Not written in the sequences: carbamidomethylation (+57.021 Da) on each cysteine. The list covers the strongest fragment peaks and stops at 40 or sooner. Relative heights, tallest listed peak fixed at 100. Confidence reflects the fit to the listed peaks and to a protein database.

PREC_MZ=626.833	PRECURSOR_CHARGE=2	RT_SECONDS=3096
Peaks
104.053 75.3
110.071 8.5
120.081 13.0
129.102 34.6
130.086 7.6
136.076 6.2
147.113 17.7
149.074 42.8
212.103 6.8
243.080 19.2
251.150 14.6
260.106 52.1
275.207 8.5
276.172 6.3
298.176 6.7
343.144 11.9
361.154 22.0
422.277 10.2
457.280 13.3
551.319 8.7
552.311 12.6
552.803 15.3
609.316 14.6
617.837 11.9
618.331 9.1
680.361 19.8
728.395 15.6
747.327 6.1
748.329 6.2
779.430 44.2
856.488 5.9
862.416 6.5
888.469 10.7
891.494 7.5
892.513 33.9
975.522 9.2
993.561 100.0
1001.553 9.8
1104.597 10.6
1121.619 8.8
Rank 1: MQTIVEEFKK, probability 99%
Bonds covered: 9 of 9; Source protein: Thioredoxin (DWX27_03425, A0A3E4KYB7); Precursor neutral mass: 1251.651 Da; Order taken from the database: none
Marked peaks: imm. M at 104.053 | imm. F at 120.081 | y1-H2O at 129.102 | y1-NH3 at 130.086 | y1 at 147.113 | b2-NH3 at 243.080 | b2 at 260.106 | y2 at 275.207 | int(FK) at 276.172 | b3-H2O at 343.144 | b3 at 361.154 | y3 at 422.277 | y4 at 551.319 | y9-H2O++ at 552.311 | y9-NH3++ at 552.803 | y5 at 680.361 | y6 at 779.430 | y7 at 892.513 | y8 at 993.561 | y9-NH3 at 1104.597 | y9 at 1121.619

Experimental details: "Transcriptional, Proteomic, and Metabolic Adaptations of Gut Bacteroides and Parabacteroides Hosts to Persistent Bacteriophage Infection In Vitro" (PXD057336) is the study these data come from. Digestion protease: trypsin. Note that the data were acquired on Orbitrap Exploris 480 with HCD fragmentation.